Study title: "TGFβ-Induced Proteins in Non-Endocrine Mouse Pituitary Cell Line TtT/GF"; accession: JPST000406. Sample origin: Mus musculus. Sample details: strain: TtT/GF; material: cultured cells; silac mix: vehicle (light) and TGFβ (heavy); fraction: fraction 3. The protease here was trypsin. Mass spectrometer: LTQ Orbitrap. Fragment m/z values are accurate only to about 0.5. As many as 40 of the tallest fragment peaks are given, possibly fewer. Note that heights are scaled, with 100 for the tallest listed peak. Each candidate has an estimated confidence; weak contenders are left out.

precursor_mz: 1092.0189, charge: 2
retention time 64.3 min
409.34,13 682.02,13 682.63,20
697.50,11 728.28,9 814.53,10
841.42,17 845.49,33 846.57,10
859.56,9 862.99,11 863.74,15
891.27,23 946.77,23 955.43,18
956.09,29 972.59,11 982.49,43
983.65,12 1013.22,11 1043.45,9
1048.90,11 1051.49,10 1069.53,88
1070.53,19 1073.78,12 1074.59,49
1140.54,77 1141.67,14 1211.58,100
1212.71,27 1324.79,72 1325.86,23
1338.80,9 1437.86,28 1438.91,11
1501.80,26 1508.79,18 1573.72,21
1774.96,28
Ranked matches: {"SADESGQALLAASHYASDEVR(+6)": 0.99}
Modified residues: a heavy SILAC label on R21
Molecular formula: C84[13C]6H141N27O36
Backbone bonds with an ion: 13 of 20
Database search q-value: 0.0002
Species: Mus musculus
Ions assigned:
409.34	y3
682.63	y6
728.28	b8-H2O
841.42	b9-H2O
845.49	y7
846.57	y7 M+1
859.56	b9
891.27	y17++
946.77	y18-H2O++
955.43	b10-NH3 or y18++
972.59	b10
982.49	y8
983.65	y8 M+1
1013.22	y19++
1043.45	b11
1048.90	y20++
1051.49	y9-H2O
1069.53	y9
1070.53	y9 M+1
1140.54	y10
1141.67	y10 M+1
1211.58	y11
1212.71	y11 M+1
1324.79	y12
1325.86	y12 M+1
1338.80	b14
1437.86	y13
1438.91	y13 M+1
1501.80	b15
1508.79	y14
1774.96	b18